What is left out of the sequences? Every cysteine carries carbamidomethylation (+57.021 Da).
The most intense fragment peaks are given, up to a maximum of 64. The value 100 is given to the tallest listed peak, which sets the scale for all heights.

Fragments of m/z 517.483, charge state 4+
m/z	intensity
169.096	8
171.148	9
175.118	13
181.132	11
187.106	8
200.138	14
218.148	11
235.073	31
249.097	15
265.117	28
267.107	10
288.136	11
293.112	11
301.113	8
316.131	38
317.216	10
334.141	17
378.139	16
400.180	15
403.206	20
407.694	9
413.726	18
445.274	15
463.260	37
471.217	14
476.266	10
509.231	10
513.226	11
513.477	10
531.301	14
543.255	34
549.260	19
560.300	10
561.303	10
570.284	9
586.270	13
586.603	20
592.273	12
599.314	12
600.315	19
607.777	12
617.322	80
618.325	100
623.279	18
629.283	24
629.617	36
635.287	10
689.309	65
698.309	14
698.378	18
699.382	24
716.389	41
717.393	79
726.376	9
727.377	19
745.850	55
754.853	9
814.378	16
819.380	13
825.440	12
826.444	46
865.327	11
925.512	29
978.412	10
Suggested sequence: YEEHLYERDEGDK[+42.0106]WR (0.50)
Assigned peaks: 175.118 y1; 531.301 y3; 698.309 y10²⁺; 754.853 y11²⁺; 549.260 y12³⁺; 592.273 y13³⁺; 635.287 y14³⁺; 293.112 b2; 814.378 y6-H2O; 407.694 y6-H2O²⁺; 543.255 y8-H2O²⁺; 607.777 y9-H2O²⁺; 689.309 y10-H2O²⁺; 745.850 y11-H2O²⁺; 265.117 a2; 513.226 parent-NH3⁴⁺; 509.231 EEHL internal; 513.477 parent-NH3⁴⁺+i

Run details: Organism(s): Mus musculus. Experimental condition: material: neutrophils; treatment: fMLP; bait GST-Rac1-G15A; extract: GST-Rac1-G15A pull-down, high-pH reversed-phase fractions. Digestion protease: trypsin. The instrument in this experiment was Orbitrap Fusion Lumos; ions were fragmented by HCD.